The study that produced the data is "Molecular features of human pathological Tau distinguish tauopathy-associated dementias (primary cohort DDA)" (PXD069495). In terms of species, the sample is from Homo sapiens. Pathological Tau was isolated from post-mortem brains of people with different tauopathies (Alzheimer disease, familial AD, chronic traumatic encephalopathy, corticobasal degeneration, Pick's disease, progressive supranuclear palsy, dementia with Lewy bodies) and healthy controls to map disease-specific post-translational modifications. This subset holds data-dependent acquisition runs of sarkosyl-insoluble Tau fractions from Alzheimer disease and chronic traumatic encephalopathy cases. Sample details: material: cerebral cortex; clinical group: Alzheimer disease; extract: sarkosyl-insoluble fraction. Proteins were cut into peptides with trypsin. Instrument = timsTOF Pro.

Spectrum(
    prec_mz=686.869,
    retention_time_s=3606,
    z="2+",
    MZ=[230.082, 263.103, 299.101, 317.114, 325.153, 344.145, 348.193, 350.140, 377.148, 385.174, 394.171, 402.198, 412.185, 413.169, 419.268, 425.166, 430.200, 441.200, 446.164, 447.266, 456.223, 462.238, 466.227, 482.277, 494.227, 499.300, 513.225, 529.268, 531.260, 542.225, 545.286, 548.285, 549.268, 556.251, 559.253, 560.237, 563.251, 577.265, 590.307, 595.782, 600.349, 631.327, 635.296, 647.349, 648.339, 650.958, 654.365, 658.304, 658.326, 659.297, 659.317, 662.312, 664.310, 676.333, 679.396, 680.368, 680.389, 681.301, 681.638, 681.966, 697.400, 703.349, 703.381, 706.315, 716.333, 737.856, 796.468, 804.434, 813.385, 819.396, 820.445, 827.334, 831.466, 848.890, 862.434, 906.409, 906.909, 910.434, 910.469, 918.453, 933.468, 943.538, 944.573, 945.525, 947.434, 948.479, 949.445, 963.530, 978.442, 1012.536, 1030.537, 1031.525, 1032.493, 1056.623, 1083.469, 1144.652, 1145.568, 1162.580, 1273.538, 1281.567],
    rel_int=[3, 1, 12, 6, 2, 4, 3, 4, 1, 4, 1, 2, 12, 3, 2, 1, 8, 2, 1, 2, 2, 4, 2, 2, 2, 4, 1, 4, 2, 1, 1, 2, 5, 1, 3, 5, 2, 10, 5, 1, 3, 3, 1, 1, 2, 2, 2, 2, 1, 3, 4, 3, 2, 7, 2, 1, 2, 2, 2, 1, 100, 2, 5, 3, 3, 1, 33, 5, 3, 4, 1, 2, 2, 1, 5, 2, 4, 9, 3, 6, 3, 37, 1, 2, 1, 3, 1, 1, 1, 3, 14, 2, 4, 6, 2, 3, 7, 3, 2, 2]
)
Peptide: DNSLFVPTPVQR
Estimated confidence: 0.99
Modified residues: none; Chemical formula: C61H97N17O19; Calculated mass: 1371.7147 Da; Share of listed intensity explained: 57%; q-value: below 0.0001; Protein's organism: Homo sapiens; Stretches of unproven order: D1-S3, P9-R12
Ions assigned: y_4 at 499.300; y_5 at 600.349; y_6 at 697.400; y_7 at 796.468; y_8 at 943.538; y_9 at 1056.623; b_3 at 317.114; b_4 at 430.200; b_5 at 577.265; b_6 at 676.333; y_4-NH3 at 482.277; y_6-H2O at 679.396; y_6-NH3 at 680.368; b_3-H2O at 299.101; b_4-H2O at 412.185; b_4-NH3 at 413.169; b_5-H2O at 559.253; b_5-NH3 at 560.237; b_6-H2O at 658.326; b_6-NH3 at 659.297; a_4 at 402.198; a_5 at 549.268; a_6 at 648.339; SLF internal at 348.193; NSLF internal at 462.238
Further peaks fit a co-eluting peptide: NNLNPSWEPFR (2+, m/z 687.34): b_4 at 456.223; y_4 at 548.285; y_7 at 918.453; y_8 at 1032.493